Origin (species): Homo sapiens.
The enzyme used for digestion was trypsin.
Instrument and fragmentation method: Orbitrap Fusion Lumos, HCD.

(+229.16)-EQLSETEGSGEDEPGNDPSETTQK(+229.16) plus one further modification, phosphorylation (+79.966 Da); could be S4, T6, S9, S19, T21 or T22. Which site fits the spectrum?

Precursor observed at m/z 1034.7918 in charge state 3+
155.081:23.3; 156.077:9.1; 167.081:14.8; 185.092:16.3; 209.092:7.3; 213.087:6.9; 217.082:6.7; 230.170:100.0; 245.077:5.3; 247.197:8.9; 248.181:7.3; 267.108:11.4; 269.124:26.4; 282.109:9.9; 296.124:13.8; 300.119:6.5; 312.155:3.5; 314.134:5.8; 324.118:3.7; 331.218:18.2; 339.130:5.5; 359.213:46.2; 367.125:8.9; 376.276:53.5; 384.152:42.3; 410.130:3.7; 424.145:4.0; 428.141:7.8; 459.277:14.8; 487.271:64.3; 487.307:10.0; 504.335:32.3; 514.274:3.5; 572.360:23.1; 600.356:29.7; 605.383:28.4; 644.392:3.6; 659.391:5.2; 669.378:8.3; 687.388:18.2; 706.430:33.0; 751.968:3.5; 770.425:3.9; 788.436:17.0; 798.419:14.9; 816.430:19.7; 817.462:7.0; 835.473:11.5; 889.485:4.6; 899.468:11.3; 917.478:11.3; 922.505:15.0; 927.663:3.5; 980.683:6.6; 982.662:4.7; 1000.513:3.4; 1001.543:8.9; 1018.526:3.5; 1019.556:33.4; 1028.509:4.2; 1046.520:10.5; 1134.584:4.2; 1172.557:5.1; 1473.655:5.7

The answer is S9, corresponding to (+229.16)-EQLSETEGS(+79.97)GEDEPGNDPSETTQK(+229.16). Placement on S9 fits b6 at 917.478 and b7 at 1046.520; placement on T6 does not. Evidence: b4 at 687.388, b5 at 816.430 and b6 at 917.478. Fits S9. Does not fit S4. The signal assigned to y6 at 922.505, y7 at 1019.556 and y8 at 1134.584 is compatible with S9 and not with S19.

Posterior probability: 99%
Peak identities:
230.170	tag ion
487.271	b2
376.276	y1
359.213	b1
384.152	internal PGND
1019.556	y7
706.430	y4
504.335	y2
600.356	b3
605.383	y3
269.124	internal PGN
155.081	internal PG
572.360	a3
816.430	b5
687.388	b4
331.218	a1
788.436	a5
185.092	internal PS
922.505	y6
798.419	b5-H2O
459.277	a2
167.081	internal PS-H2O
296.124	internal PSE-H2O
835.473	y5
917.478	b6
899.468	b6-H2O
1046.520	b7
487.307	y2-NH3
282.109	internal DPS-H2O
1001.543	y7-H2O
669.378	b4-H2O
817.462	y5-H2O
213.087	internal DP
217.082	internal SE
300.119	internal DPS
314.134	internal PSE
1473.655	b12-H3PO4
245.077	internal ED
659.391	a4
1172.557	b9-H3PO4
889.485	a6
1134.584	y8
1028.509	b7-H2O
1018.526	a7